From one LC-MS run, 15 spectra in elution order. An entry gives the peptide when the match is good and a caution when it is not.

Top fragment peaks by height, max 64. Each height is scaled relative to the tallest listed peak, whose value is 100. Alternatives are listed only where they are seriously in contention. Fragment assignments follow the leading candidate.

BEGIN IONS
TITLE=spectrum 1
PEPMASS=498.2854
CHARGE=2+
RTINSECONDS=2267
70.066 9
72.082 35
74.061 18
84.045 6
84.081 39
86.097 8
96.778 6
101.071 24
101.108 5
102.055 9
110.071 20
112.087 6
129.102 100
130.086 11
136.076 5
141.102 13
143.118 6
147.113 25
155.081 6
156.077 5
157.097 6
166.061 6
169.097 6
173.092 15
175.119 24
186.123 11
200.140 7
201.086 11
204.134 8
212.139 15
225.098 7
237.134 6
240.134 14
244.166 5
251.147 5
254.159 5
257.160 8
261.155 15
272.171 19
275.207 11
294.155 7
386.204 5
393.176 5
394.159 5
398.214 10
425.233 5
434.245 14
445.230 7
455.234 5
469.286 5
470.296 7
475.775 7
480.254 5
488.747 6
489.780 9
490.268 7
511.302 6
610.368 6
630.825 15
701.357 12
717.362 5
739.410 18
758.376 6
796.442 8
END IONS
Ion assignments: y1-H2O at 129.102 | immonium K-NH3 at 84.081 | immonium V at 72.082 | y1 at 147.113 | a1 at 101.071 | immonium H at 110.071 | y6 at 739.410 | y2 at 261.155 | b2-NH3 at 240.134 | y1-NH3 at 130.086 | y3 at 398.214 | p-NH3²⁺ at 489.780 | immonium E at 102.055 | b2 at 257.160 | immonium L/I at 86.097 | int KEVL at 470.296 | y5 at 610.368 | y4 at 511.302 | immonium E-H2O at 84.045 | b3 at 386.204 | immonium K at 101.108 | b7²⁺ at 425.233
Peptide: (+57.02)-AKEVLHNK
Est. probability: 45%
Close rivals: AK(+57.02)EVLHNK, probability 25%

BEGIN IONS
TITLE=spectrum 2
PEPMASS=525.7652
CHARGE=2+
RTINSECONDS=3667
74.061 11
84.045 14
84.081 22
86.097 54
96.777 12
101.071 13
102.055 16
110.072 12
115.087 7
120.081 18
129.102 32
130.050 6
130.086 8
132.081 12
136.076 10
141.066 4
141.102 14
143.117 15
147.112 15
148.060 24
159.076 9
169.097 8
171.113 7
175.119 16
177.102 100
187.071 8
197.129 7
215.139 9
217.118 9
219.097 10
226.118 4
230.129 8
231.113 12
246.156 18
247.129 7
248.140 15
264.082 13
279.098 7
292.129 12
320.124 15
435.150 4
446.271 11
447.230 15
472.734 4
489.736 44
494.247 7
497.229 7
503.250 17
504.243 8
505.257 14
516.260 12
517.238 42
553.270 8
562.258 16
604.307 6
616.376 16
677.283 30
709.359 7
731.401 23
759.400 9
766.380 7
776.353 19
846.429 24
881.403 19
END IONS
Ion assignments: a1 at 177.102 | immonium L/I at 86.097 | y1-H2O at 129.102 | y8 at 846.429 | y7 at 731.401 | immonium K-NH3 at 84.081 | immonium F at 120.081 | y6 at 616.376 | b2 at 320.124 | y1 at 147.112 | a2 at 292.129 | y4 at 446.271 | y1-NH3 at 130.086 | b3 at 435.150
Peptide: (+57.02)-FDDGLGNKK
Est. probability: 70%
Close rivals: none

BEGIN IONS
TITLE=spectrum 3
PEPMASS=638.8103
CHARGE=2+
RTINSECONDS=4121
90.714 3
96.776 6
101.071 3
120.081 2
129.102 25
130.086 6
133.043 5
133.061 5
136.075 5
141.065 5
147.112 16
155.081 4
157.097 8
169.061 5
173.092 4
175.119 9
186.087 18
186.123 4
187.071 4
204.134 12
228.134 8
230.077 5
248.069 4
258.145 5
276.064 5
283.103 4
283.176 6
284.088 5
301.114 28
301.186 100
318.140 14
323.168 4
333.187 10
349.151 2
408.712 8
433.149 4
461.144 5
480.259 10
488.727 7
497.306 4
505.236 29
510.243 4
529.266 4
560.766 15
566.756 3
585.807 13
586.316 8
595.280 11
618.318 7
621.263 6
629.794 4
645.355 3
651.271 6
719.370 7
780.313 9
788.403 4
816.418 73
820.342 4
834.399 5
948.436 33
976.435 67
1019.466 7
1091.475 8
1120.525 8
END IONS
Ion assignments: y3 at 301.186 | b10 at 976.435 | a10 at 948.436 | a2 at 129.102 | int GQ at 186.087 | y1 at 147.112 | y11²⁺ at 560.766 | y2 at 204.134 | b8 at 780.313 | y11 at 1120.525 | b2 at 157.097 | y3-H2O at 283.176 | y1-NH3 at 130.086 | b3 at 258.145 | y8 at 834.399 | y5 at 497.306 | y2-H2O at 186.123 | int PG at 155.081 | int AD at 187.071 | y10²⁺ at 510.243 | immonium Q at 101.071
Peptide: GVTGQADEPVPGK + a sodium ion in place of a proton (+21.982 Da) (site open)
Est. probability: 90%
Close rivals: none

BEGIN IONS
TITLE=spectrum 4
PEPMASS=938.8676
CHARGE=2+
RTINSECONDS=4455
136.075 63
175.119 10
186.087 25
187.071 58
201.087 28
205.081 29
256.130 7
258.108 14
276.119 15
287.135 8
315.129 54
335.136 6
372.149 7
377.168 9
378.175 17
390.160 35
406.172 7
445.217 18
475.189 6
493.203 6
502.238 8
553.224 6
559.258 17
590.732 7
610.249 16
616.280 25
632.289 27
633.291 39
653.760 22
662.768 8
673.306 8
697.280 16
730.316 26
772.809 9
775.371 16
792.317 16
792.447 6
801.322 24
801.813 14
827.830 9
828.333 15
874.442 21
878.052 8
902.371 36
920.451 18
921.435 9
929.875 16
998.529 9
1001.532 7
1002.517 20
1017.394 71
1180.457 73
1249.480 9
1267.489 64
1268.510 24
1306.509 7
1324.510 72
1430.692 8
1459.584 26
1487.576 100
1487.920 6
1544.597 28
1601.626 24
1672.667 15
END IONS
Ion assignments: b16 at 1487.576 | b13 at 1180.457 | b15 at 1324.510 | b12 at 1017.394 | b14 at 1267.489 | immonium Y at 136.075 | y2-H2O at 187.071 | y4-H2O at 315.129 | b11 at 902.371 | y5 at 390.160 | y2 at 205.081 | int AE at 201.087 | b17 at 1544.597 | b9 at 730.316 | a16 at 1459.584 | b7 at 616.280 | int GGA at 186.087 | b18 at 1601.626 | b18²⁺ at 801.322 | b15-H2O²⁺ at 653.760 | b4 at 445.217 | b6 at 559.258 | y8 at 697.280 | y7 at 610.249 | b18-H2O²⁺ at 792.317 | p-H2O²⁺ at 929.875 | b19-NH3²⁺ at 828.333 | y3 at 276.119 | b19 at 1672.667 | y3-H2O at 258.108 | b17²⁺ at 772.809 | b14-H2O at 1249.480 | b19-H2O²⁺ at 827.830 | b8 at 673.306 | b5 at 502.238 | b15²⁺ at 662.768 | y5-H2O at 372.149 | b13²⁺ at 590.732 | b15-H2O at 1306.509 | int GYGG at 335.136 | y6 at 553.224
Peptide: (+57.02)-RGSSGGGGGGDDYSGYGGAEG
Est. probability: 45%
Close rivals: RGSSGGGGGGD(+57.02)DYSGYGGAEG, probability 15%

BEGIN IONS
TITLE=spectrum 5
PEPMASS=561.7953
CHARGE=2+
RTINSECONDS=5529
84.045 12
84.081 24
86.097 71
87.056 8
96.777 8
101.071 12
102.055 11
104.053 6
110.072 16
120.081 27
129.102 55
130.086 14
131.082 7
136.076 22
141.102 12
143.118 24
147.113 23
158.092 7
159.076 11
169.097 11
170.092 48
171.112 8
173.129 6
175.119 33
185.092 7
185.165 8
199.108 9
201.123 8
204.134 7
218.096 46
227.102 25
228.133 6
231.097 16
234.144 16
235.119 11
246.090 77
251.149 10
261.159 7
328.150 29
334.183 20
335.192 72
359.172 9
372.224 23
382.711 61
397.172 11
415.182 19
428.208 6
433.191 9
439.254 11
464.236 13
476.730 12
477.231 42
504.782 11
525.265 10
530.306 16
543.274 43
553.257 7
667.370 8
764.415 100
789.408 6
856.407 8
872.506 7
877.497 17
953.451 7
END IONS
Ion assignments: y7 at 764.415 | b2 at 246.090 | immonium L/I at 86.097 | y7²⁺ at 382.711 | a2 at 218.096 | y1 at 175.119 | y6²⁺ at 334.183 | y8 at 877.497 | immonium H at 110.072 | y5 at 530.306 | y8²⁺ at 439.254 | y9²⁺ at 504.782 | b3 at 359.172 | y6 at 667.370 | a1 at 87.056 | y1-NH3 at 158.092 | immonium M at 104.053
Peptide: (+57.02)-GMLPHNALGR
Est. probability: 70%
Close rivals: GM(+57.02)LPHNALGR, probability 15%

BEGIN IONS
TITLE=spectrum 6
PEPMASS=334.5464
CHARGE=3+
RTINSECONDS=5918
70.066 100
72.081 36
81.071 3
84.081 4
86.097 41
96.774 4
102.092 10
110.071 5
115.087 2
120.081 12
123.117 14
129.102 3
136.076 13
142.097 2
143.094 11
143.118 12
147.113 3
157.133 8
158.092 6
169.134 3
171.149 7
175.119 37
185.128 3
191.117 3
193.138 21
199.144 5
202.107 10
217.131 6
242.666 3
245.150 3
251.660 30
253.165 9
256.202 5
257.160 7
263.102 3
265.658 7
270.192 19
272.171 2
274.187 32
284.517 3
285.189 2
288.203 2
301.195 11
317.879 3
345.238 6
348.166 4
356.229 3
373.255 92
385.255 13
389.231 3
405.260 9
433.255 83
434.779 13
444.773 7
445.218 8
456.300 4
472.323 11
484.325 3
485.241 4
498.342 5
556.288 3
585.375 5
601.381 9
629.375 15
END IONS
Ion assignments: immonium P at 70.066 | y3 at 373.255 | b3 at 433.255 | immonium L/I at 86.097 | y1 at 175.119 | immonium V at 72.081 | y2 at 274.187 | b2 at 270.192 | b5 at 629.375 | immonium Y at 136.076 | y4 at 472.323 | b2-NH3 at 253.165 | a5 at 601.381 | a3 at 405.260 | int VV-CO at 171.149 | y7²⁺ at 444.773 | y2-NH3 at 257.160 | b4²⁺ at 265.658 | y1-NH3 at 158.092 | b3²⁺ at 217.131 | int VV at 199.144 | y3-NH3 at 356.229 | y5²⁺ at 285.189
Peptide: IRYPVVVR
Est. probability: 99%
Close rivals: none
PTMs: none | Calculated mass: 1000.6182 Da

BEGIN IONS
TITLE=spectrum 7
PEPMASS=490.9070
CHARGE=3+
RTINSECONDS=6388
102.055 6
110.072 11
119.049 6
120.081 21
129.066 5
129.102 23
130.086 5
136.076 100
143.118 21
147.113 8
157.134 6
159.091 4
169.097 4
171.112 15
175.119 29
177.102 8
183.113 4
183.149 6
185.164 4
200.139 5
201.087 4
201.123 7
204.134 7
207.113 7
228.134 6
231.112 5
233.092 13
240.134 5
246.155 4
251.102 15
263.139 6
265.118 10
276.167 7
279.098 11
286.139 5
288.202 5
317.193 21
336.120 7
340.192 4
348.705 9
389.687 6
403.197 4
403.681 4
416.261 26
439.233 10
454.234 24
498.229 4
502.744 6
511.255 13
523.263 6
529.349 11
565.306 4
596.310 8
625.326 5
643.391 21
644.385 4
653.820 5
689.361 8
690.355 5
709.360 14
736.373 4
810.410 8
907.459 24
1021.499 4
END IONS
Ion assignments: immonium Y at 136.076 | y1 at 175.119 | y8 at 907.459 | y8²⁺ at 454.234 | int GL-CO at 143.118 | immonium F at 120.081 | a2 at 251.102 | int GL at 171.112 | y6 at 709.360 | y9²⁺ at 511.255 | b2 at 279.098 | y11²⁺ at 596.310 | y7 at 810.410 | b3 at 336.120 | int LN at 228.134 | y9-NH3²⁺ at 502.744 | int LN-CO at 200.139 | int DGL at 286.139 | y12²⁺ at 653.820 | y9 at 1021.499 | y4 at 565.306
Peptide: YDGLNPTGSFKDR at M+1
Est. probability: 99%
Close rivals: none
PTMs: none | Calculated mass: 1468.6947 Da

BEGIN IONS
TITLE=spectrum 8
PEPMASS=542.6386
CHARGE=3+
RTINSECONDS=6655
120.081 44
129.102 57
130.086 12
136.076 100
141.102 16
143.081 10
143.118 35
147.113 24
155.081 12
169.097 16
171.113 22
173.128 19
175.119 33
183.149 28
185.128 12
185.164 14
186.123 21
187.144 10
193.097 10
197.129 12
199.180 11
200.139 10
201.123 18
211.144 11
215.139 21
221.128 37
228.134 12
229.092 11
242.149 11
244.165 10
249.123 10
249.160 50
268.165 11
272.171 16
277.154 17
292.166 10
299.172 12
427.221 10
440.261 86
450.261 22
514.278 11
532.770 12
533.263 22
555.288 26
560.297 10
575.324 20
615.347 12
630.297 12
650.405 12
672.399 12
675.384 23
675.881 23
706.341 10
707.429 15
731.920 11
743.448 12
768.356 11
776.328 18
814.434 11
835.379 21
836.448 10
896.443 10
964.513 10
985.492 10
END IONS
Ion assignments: immonium Y at 136.076 | y4 at 440.261 | a2 at 249.160 | y1 at 175.119 | y12²⁺ isotope at 675.881 | y12²⁺ at 675.384 | y10²⁺ at 575.324 | b2 at 277.154 | y2 at 272.171 | y7 at 707.429 | y6 at 650.405 | int GPL at 268.165 | y13²⁺ at 731.920 | y9 at 964.513 | y8 at 836.448
Peptide: YLTVK(+57.02)QEGPLPAPR
Est. probability: 90%
Close rivals: none
PTMs: carbamidomethylation on K5 | Calculated mass: 1624.8937 Da

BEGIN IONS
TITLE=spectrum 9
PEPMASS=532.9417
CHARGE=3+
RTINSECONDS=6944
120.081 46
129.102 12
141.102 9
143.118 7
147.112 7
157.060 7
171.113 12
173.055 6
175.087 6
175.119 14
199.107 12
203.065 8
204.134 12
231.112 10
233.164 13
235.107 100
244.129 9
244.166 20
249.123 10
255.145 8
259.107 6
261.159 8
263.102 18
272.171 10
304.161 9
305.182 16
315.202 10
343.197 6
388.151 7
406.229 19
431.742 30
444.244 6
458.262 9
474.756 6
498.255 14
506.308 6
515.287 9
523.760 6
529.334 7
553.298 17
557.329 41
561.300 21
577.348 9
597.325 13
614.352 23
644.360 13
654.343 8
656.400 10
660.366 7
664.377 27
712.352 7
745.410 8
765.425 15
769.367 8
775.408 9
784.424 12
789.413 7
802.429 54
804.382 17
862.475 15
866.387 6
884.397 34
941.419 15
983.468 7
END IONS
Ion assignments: none
Peptide: unidentified

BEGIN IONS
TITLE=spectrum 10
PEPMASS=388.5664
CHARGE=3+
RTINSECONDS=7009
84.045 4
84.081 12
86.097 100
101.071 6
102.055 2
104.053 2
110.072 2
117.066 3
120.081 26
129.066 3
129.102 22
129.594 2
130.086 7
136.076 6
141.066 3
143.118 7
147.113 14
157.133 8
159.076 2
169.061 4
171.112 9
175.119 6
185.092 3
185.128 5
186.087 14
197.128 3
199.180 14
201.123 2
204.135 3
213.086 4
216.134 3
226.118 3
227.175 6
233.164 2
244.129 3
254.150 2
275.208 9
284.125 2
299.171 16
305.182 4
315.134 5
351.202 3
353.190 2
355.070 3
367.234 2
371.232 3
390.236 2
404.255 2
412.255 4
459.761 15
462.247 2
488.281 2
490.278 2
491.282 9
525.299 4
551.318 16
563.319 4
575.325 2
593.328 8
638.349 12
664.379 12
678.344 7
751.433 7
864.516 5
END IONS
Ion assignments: immonium L/I at 86.097 | immonium F at 120.081 | y1-H2O at 129.102 | b3 at 299.171 | y1 at 147.113 | int LL-CO at 199.180 | int GQ at 186.087 | immonium K-NH3 at 84.081 | y5 at 638.349 | y2 at 275.208 | y4 at 491.282 | b2 at 171.112 | y1-NH3 at 130.086 | a2 at 143.118 | y6 at 751.433 | immonium Q at 101.071 | int LL at 227.175 | y7 at 864.516 | b4 at 412.255 | immonium Q-NH3 at 84.045 | y9²⁺ at 525.299 | int DK at 244.129 | int DK-CO at 216.134 | y3 at 390.236 | y2-NH3²⁺ at 129.594 | y8-NH3²⁺ at 488.281
Peptide: LGQLLFTDKK at M+1
Est. probability: 99%
Close rivals: none
PTMs: none | Calculated mass: 1161.6758 Da

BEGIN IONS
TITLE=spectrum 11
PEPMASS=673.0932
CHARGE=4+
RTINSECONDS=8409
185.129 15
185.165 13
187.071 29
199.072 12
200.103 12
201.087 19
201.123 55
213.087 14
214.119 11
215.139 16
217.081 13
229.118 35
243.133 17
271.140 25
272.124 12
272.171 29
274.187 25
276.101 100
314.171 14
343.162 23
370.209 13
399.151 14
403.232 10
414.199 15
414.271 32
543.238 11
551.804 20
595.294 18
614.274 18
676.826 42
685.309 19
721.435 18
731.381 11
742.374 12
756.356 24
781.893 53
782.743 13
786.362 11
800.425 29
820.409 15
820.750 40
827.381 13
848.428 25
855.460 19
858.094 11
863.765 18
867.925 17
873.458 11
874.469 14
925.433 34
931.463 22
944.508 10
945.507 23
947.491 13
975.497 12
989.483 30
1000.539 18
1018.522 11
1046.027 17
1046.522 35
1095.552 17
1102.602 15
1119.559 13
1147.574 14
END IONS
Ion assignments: a2 at 201.123 | y13²⁺ at 781.893 | y11²⁺ at 676.826 | y22³⁺ at 820.750 | y18²⁺ isotope at 1046.522 | b2 at 229.118 | y16²⁺ at 925.433 | int NGV at 271.140 | y2 at 274.187 | b3 at 343.162 | y10²⁺ at 595.294 | y23³⁺ at 863.765 | y18²⁺ at 1046.027 | y19²⁺ at 1095.552 | y15²⁺ at 867.925 | int NGVV at 370.209 | y21³⁺ at 782.743 | y3 at 403.232
Peptide: VENGVVIKDGDPIYLSADREDEVR at M+1
Est. probability: 98%
Close rivals: none
PTMs: none | Calculated mass: 2687.3402 Da

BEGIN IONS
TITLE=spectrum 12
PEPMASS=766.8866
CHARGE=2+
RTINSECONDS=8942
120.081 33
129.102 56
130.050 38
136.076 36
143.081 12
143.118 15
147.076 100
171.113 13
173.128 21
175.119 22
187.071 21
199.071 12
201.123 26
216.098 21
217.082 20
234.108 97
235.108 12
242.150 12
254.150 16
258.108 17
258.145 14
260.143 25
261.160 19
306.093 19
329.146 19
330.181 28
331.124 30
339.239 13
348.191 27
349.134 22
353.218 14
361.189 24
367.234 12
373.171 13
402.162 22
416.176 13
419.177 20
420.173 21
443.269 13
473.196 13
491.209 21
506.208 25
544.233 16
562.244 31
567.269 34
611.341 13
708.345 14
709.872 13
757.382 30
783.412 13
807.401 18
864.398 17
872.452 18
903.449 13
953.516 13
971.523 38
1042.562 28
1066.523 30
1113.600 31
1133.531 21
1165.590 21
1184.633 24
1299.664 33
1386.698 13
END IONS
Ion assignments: y1 at 147.076 | y2 at 234.108 | y1-NH3 at 130.050 | b9 at 971.523 | b13 at 1299.664 | y6 at 562.244 | b11 at 1113.600 | y3-H2O at 331.124 | b10 at 1042.562 | b2 at 260.143 | b3 at 361.189 | b12 at 1184.633 | y4-H2O at 402.162 | y3 at 349.134 | int AD at 187.071 | y5 at 491.209 | y2-H2O at 216.098 | y4 at 420.173 | y2-NH3 at 217.082 | int AAAD at 329.146 | b8 at 872.452 | int AAD at 258.108 | y6-H2O at 544.233 | int AV-CO at 143.118 | b14 at 1386.698 | b9-H2O at 953.516 | y5-H2O at 473.196 | b7-H2O at 783.412 | int PLTEAV at 611.341 | int AV at 171.113 | int AVA at 242.150 | int AA at 143.081
Peptide: MKTPLTEAVAAADSQ
Est. probability: 99%
Close rivals: none
PTMs: none | Calculated mass: 1531.7552 Da

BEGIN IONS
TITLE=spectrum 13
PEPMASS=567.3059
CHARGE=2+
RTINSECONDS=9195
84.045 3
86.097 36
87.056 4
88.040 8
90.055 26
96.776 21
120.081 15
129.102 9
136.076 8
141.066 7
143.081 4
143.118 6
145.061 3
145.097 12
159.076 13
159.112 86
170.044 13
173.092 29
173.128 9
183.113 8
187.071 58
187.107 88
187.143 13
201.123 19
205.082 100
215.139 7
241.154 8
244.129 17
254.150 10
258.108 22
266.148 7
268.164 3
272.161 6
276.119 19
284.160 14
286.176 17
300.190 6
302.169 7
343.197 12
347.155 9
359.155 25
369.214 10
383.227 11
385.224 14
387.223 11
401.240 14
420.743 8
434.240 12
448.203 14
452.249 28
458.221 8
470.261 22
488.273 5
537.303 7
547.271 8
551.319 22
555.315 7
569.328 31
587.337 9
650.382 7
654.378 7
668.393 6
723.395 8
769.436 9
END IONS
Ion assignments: y2 at 205.082 | b2 at 187.107 | a2 at 159.112 | y2-H2O at 187.071 | b6-H2O at 569.328 | int TA at 173.092 | y1 at 90.055 | int TAAD at 359.155 | y3-H2O at 258.108 | b5-H2O at 470.261 | y3 at 276.119 | int VT at 201.123 | int TAA at 244.129 | b3 at 286.176 | int VTT-H2O at 284.160 | y5 at 448.203 | int VVTT at 401.240 | int TA-CO at 145.097 | int VTAA at 343.197 | b4 at 387.223 | int VTA-H2O at 254.150 | b4-H2O at 369.214 | b6 at 587.337 | int VT-CO at 173.128 | y4 at 347.155 | b8-H2O at 769.436 | int VT-H2O at 183.113 | immonium D at 88.040 | y6 at 547.271 | int VTT at 302.169 | b7-H2O at 668.393 | int VTA at 272.161 | int VVT at 300.190 | b5 at 488.273 | int AA at 143.081 | b3-H2O at 268.164
Peptide: SVVTTVVTAADA
Est. probability: 99%
Close rivals: none
PTMs: none | Calculated mass: 1132.5976 Da

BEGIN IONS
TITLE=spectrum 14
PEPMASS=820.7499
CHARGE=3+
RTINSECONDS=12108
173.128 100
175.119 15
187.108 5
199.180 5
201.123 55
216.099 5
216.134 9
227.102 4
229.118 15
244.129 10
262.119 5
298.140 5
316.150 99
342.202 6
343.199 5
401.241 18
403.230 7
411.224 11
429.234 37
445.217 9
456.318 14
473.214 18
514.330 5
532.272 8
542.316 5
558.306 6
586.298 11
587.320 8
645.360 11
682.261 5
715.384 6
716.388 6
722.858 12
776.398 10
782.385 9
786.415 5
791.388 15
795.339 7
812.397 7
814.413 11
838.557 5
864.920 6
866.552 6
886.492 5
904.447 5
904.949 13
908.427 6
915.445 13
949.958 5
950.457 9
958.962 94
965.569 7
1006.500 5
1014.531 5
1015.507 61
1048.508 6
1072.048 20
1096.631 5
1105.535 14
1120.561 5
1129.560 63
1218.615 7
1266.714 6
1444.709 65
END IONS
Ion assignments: a2 at 173.128 | b3 at 316.150 | y17²⁺ at 958.962 | y13 at 1444.709 | y20²⁺ at 1129.560 | y18²⁺ at 1015.507 | b2 at 201.123 | b4 at 429.234 | y19²⁺ at 1072.048 | int STFH at 473.214 | a4 at 401.241 | y1 at 175.119 | int LD at 229.118 | y14²⁺ at 791.388 | y10 at 1105.535 | y16²⁺ at 915.445 | y13²⁺ at 722.858 | y5 at 645.360 | p-NH3³⁺ at 814.413 | b4-H2O at 411.224 | y6 at 776.398 | y14-H2O²⁺ at 782.385 | y17-NH3²⁺ at 950.457 | y4 at 532.272 | y3 at 403.230 | y11 at 1218.615 | y15²⁺ at 864.920 | int LDL at 342.202 | y9 at 1048.508 | y17-H2O²⁺ at 949.958 | b5 at 542.316 | b3-H2O at 298.140 | y18-H2O²⁺ at 1006.500 | b9 at 1014.531 | y7 at 904.447 | y20-H2O²⁺ at 1120.561 | int PE at 227.102
Peptide: SLDLISTFHPELGSGQMLEVER at M+2
Est. probability: 99%
Close rivals: none
PTMs: none | Calculated mass: 2457.2210 Da

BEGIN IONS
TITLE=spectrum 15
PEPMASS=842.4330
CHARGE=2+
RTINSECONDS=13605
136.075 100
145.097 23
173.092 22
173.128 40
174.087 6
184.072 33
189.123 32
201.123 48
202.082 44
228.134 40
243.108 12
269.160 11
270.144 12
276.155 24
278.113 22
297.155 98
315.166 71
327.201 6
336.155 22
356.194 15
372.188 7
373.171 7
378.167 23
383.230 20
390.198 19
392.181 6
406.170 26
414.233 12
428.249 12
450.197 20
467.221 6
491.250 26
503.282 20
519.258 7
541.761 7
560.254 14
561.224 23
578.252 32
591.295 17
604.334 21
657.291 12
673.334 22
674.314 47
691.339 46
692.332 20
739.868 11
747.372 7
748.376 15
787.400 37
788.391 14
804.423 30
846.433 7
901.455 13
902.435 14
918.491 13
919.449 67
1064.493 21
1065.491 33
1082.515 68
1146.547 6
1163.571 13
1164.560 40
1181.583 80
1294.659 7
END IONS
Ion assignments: immonium Y at 136.075 | int INS-H2O at 297.155 | b10 at 1181.583 | int INS at 315.166 | b9 at 1082.515 | b8 at 919.449 | int SL at 201.123 | b6-NH3 at 674.314 | b6 at 691.339 | int NS at 202.082 | int SL-CO at 173.128 | b10-NH3 at 1164.560 | int IN at 228.134 | b7-NH3 at 787.400 | int NS-H2O at 184.072 | b9-NH3 at 1065.491 | b5 at 578.252 | y2 at 189.123 | b7 at 804.423 | int YNQ at 406.170 | int LDYV at 491.250 | y3 at 276.155 | b5-NH3 at 561.224 | a2 at 145.097 | int DYV at 378.167 | b2 at 173.092 | int YN at 278.113 | b6-H2O at 673.334 | b3 at 336.155 | b9-H2O at 1064.493 | y5 at 503.282 | b4 at 450.197 | y4 at 390.198 | int NQL at 356.194 | b10-H2O at 1163.571 | int VINS at 414.233 | int NQ at 243.108 | int INSL at 428.249 | b11 at 1294.659 | int YNQL at 519.258 | y4-NH3 at 373.171 | y4-H2O at 372.188 | int NS-CO at 174.087 | int VIN at 327.201 | int LDY at 392.181
Peptide: TAYNQLLDYVINSLG
Est. probability: 99%
Close rivals: none
PTMs: none | Calculated mass: 1682.8516 Da

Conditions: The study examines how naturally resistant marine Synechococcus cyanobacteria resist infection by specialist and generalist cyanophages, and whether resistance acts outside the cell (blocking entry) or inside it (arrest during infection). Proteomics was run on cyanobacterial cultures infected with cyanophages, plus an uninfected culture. Recorded for this sample: organism: Synechococcus; treatment: cyanophage infection. Enzymatic digestion was performed using trypsin. Spectra were recorded on Q Exactive using HCD fragmentation.